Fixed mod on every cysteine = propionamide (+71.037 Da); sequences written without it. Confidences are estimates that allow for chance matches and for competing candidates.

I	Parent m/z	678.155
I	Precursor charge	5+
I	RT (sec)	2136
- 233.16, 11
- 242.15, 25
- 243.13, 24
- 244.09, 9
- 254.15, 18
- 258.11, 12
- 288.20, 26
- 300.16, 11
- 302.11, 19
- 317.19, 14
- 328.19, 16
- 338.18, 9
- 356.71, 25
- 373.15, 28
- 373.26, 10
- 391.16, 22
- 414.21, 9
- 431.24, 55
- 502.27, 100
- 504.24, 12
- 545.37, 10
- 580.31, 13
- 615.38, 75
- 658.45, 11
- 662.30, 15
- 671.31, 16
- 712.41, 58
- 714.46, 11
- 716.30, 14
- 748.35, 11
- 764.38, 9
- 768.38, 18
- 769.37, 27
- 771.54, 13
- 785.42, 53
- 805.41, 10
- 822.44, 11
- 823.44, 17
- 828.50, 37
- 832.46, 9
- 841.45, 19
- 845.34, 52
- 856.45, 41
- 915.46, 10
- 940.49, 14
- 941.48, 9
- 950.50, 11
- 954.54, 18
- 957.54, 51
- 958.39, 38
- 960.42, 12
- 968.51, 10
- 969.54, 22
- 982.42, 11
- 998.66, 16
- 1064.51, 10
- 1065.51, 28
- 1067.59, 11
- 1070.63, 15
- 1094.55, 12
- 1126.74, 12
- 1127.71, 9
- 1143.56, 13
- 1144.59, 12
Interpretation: EGISQEALHTQM(ox)LTAVQEISHLIEPLANAAR (good, 90%)
PTMs: oxidation on M12
Chemical formula: C145H240N42O49S
Monoisotopic mass: 3385.7300 Da
Intensity explained: 30%
Backbone bonds with an ion: 8 of 30
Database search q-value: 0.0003
Source protein: Talin-1 (TLN1, Q9Y490)
Protein positions: 1691-1721
Organism: Homo sapiens
Neutral mass: 3385.739 Da
Residues the ladder does not order: E1-I3, S4-M12, L13-L22, P25-L26, A29-R31
Peak assignments: [(502.27, "y5"), (712.41, "y7"), (431.24, "y4"), (769.37, "b14-H2O++"), (356.71, "y7++"), (841.45, "y8"), (954.54, "y9"), (823.44, "y8-H2O"), (671.31, "b12++"), (662.30, "b12-H2O++"), (317.19, "y3"), (300.16, "b3"), (822.44, "y15-H2O++"), (338.18, "internal-ISH"), (414.21, "y4-NH3")]
Apparently also in the isolation window: GHYTEGAELIENVLEVVR, 3+, precursor 676.69. Ions: y3 373.26, y5 615.38, b7 716.30, y7 828.50, b8 845.34, y8 957.54

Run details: Derived from Homo sapiens. Proteomic profiling of cerebral thrombi retrieved by mechanical thrombectomy from acute ischemic stroke patients with large vessel occlusion, aimed at finding biomarkers of clinical outcome and understanding stroke physiopathology. Thrombus lysates were separated into gel portions (130-40 kDa and 40-15 kDa) and analysed by label-free LC-MS/MS; these runs are the 130-40 kDa portion of six thrombi. Sample conditions: material: cerebral thrombus; clinical group: acute ischemic stroke with large vessel occlusion; treatment: mechanical thrombectomy; extract: gel portion 130-40 kDa, in-gel tryptic digest. Digestion protease: trypsin. The instrument was Q Exactive, and the fragmentation method was HCD.